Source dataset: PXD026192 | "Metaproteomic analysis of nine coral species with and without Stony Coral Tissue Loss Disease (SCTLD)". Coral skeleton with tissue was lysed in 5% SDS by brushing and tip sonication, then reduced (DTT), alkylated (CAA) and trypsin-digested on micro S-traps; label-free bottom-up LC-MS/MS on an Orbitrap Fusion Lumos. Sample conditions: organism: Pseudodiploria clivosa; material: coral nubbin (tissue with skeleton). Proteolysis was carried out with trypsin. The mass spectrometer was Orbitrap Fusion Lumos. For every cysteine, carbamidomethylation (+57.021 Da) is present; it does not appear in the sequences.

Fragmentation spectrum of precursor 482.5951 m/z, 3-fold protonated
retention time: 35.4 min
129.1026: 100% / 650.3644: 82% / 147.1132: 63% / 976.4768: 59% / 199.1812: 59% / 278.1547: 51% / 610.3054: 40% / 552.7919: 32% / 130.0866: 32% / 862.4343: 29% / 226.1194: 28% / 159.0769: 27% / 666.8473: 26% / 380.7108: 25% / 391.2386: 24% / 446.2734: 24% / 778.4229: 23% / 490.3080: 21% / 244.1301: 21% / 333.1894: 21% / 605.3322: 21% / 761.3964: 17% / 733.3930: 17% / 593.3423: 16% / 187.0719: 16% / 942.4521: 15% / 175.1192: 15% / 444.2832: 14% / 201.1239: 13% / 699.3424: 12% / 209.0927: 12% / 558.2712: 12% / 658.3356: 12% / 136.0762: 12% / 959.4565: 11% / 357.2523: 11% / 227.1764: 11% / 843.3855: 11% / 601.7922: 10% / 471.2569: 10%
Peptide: ILDKNEQDVLMK 0.99
Chemical formula: C62H108N16O21S; Intensity explained: 61%; Backbone bonds with an ion: 11 of 11; Measured neutral mass: 1444.763 Da; Stretches of unproven order: none
Ion assignments: {"129.10": "y1-H2O", "130.09": "y1-NH3", "147.11": "y1", "199.18": "a2", "227.18": "b2", "244.13": "internal DK", "278.15": "y2", "391.24": "y3", "471.26": "internal LDKN", "490.31": "y4", "552.79": "y9++", "601.79": "y10-NH3++", "605.33": "y5", "610.31": "y10++", "658.34": "y11-NH3++", "666.85": "y11++", "733.39": "y6", "862.43": "y7", "959.46": "y8-NH3", "976.48": "y8"}